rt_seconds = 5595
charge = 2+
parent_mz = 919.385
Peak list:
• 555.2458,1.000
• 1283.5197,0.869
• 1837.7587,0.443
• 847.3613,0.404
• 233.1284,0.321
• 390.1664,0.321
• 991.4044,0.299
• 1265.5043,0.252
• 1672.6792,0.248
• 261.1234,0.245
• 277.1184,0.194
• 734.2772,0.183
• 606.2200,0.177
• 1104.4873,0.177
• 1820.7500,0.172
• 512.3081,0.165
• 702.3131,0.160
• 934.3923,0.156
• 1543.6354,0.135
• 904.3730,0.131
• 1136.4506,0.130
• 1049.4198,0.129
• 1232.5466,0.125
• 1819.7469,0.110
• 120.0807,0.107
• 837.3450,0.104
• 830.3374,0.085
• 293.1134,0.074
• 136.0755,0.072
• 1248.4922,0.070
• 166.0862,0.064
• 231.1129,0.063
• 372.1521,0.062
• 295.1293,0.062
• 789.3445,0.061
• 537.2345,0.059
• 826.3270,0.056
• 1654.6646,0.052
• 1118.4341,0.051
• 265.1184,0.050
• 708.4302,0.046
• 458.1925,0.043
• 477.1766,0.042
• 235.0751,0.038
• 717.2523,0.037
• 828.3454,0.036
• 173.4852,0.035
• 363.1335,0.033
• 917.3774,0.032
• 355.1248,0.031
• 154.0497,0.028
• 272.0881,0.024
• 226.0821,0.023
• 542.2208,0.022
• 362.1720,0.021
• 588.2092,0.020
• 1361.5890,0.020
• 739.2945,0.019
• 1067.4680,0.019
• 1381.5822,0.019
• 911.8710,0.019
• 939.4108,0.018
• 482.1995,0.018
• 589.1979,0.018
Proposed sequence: SM[Oxidation]QNEQLSDSFPYEF
Estimated probability: 99%
Formula: C80H112N18O30S
Theoretical neutral mass: 1836.7512 Da
Cleavages seen: 13 of 14
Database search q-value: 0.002
Neutral mass: 1836.755 Da
Fragment matches: {"y1+ +F": 166.0862, "y2+ +E": 295.1293, "y3+ +Y": 458.1925, "y4+ +P": 555.2458, "y5+ +F": 702.3131, "y6+ +S": 789.3445, "y7+ +D": 904.3730, "y8+ +S": 991.4044, "y9+ +L": 1104.4873, "y10+ +Q": 1232.5466, "y11+ +E": 1361.5890, "b2+ +SM[Oxidation]": 235.0751, "b3+ +Q": 363.1335, "b4+ +N": 477.1766, "b5+ +E": 606.2200, "b6+ +Q": 734.2772, "b7+ +L": 847.3613, "b8+ +S": 934.3923, "b9+ +D": 1049.4198, "b10+ +S": 1136.4506, "b11+ +F": 1283.5197, "b13+ +PY": 1543.6354, "b14+ +E": 1672.6792, "y2-H2O+": 277.1184, "y4-H2O+": 537.2345, "b5-CH4SO+": 542.2208, "b5-H2O+": 588.2092, "b5-NH3+": 589.1979, "b6-NH3+": 717.2523, "b7-NH3+": 830.3374, "b10-H2O+": 1118.4341, "b11-H2O+": 1265.5043, "b14-H2O+": 1654.6646, "parent+": 1837.7587, "int PY-CO": 233.1284, "int PY": 261.1234, "int YE-CO": 265.1184, "int YE": 293.1134, "int QNE": 372.1521, "int PYE": 390.1664, "immonium F": 120.0807, "immonium Y": 136.0755}

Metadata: Sample origin: Homo sapiens. Conditions of this sample: run type: fraction series; strain: SK-N-MC expressing HLA-A*02:01; material: cells; health: Ewing sarcoma; treatment: untreated; extract: HLA class I peptides (bb7.2 immunoprecipitation); fraction: 9. The experiment did not involve protease digestion of the sample. MS instrument: Orbitrap Fusion.